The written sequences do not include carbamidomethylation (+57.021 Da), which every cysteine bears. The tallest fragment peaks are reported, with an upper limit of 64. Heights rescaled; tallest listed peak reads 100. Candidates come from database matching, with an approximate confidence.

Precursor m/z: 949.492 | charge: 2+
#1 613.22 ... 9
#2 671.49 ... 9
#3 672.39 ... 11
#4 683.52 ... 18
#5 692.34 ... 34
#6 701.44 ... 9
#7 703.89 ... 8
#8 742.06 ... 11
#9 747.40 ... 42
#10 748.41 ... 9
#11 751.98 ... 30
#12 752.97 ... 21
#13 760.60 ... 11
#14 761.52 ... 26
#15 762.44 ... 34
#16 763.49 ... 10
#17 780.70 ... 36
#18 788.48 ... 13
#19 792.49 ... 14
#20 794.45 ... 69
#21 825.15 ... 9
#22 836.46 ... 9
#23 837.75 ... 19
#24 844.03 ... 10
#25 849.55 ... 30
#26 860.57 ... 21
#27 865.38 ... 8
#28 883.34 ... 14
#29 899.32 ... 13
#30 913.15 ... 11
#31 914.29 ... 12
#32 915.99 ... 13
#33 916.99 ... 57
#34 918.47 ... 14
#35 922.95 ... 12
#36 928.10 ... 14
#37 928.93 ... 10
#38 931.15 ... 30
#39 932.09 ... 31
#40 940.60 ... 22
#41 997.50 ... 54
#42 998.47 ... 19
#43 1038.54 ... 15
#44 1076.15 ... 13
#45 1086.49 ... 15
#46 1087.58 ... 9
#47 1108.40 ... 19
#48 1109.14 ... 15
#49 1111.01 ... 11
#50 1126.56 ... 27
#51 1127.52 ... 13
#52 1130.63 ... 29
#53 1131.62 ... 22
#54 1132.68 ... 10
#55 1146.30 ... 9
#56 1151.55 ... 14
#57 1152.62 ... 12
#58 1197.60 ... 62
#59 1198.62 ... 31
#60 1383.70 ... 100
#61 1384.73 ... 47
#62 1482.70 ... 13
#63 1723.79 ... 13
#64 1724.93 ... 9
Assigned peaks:
ion	m/z
y11	1383.70
y10	1197.60
y8	997.50
y11 isotope	1384.73
y6	747.40
y11++	692.34
y10 isotope	1198.62
y14++	849.55
y9	1126.56
precursor-H2O++	940.60
y7	860.57
y8 isotope	998.47
b9	1038.54
y13++	792.49
b8-H2O	883.34
b10	1151.55
y9 isotope	1127.52
y12	1482.70
b15	1723.79
b10 isotope	1152.62
y12++	742.06
b15 isotope	1724.93
y6 isotope	748.41
b6	701.44
Suggested sequence: SLNTVWAEHLSEEVKR - confident, 99%
Modifications: none
Molecular formula: C83H132N24O27
Neutral mass: 1896.969 Da
Order not shown by the fragments: S1-L2, S11-K15

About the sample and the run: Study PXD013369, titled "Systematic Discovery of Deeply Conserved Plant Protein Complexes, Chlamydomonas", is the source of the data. Biological source: Chlamydomonas reinhardtii. Conditions of this sample: run type: fraction series; strain: UTEX 2337 (cell wall-less); material: whole cells; extract: nuclear extract (CelLytic PN kit); method: size exclusion fractionation (BioSep-SEC-s4000), Orbitrap Fusion; fraction: 14. The sample was digested using trypsin. Low-resolution MS/MS; allow 0.5 m/z on fragment masses.